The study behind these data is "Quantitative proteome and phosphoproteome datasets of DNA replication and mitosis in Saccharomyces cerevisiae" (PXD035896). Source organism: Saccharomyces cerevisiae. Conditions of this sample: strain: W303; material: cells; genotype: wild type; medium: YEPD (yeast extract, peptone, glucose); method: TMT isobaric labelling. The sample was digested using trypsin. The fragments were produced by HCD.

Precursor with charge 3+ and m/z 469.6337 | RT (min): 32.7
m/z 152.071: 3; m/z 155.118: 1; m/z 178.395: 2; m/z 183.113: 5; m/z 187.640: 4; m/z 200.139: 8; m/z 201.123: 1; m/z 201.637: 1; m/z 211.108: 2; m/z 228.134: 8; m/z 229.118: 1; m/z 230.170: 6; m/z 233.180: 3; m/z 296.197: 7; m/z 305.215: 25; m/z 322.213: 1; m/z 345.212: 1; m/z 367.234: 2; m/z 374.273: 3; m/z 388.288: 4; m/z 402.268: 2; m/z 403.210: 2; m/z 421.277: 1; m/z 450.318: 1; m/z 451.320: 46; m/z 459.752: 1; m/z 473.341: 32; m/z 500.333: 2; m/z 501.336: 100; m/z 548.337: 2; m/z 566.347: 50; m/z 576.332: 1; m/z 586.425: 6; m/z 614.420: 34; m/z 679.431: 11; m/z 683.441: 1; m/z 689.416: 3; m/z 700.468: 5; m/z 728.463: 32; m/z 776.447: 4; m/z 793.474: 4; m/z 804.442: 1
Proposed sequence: [TMTpro]-PVLNLDK[TMTpro] (confidence 99%)
PTMs: a TMTpro tag on the N-terminus and a TMTpro tag on K7 | Explained intensity: 87% | Backbone bonds with an ion: 6 of 6 | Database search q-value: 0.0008 | Species: Saccharomyces cerevisiae
What each peak is: y1 = 451.320, y2 = 566.347, y3 = 679.431, y4 = 793.474, b1 = 402.268, b2 = 501.336, b3 = 614.420, b4 = 728.463, y2-H2O = 548.337, y4-NH3 = 776.447, a1 = 374.273, a2 = 473.341, a3 = 586.425, a4 = 700.468, int LN-CO = 200.139, int LD-CO = 201.123, int LN = 228.134, int LD = 229.118, cleaved tag = 305.215